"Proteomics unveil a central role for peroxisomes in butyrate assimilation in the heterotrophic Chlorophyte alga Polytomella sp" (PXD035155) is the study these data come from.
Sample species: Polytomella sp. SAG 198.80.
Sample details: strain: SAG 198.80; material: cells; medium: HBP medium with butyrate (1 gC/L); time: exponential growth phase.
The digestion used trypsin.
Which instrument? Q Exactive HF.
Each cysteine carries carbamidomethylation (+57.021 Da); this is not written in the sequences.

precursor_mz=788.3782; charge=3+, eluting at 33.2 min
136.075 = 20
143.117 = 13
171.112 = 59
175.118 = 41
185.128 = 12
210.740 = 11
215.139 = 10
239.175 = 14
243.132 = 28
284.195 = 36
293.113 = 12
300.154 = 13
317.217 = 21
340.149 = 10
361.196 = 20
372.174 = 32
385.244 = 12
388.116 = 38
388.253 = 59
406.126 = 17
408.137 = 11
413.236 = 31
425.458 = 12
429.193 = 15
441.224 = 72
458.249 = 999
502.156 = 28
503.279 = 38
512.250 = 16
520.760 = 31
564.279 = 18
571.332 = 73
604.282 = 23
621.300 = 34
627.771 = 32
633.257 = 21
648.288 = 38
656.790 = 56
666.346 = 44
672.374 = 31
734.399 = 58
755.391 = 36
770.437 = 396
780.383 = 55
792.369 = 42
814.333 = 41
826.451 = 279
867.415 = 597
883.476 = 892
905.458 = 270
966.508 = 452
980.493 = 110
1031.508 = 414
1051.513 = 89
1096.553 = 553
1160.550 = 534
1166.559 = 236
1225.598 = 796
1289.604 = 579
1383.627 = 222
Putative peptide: LGAANHGLGNYEDAISNYDAGLK
Match confidence: confident, 99%
Modified residues: none; Chemical formula: C102H155N29O36; Intensity explained: 24%; Bond coverage: 14 of 22; Measured neutral mass: 2362.113 Da
Fragment annotation: 867.415 (y_8) | 905.458 (b_10) | 1166.559 (y_11) | 1383.627 (b_14) | 980.493 (y_9) | 1051.513 (b_11-NH3) | 388.253 (y_4) | 171.112 (b_2) | 734.399 (b_8) | 656.790 (b_13++) | 780.383 (y_7) | 666.346 (y_6) | 792.369 (b_16++) | 648.288 (b_13-NH3++) | 503.279 (y_5) | 621.300 (b_7) | 604.282 (b_7-NH3) | 317.217 (y_3) | 136.075 (imm. Y) | 564.279 (b_6) | 429.193 (internal-EDAI) | 300.154 (internal-DAI) | 143.117 (a_2) | 408.137 (internal-YED)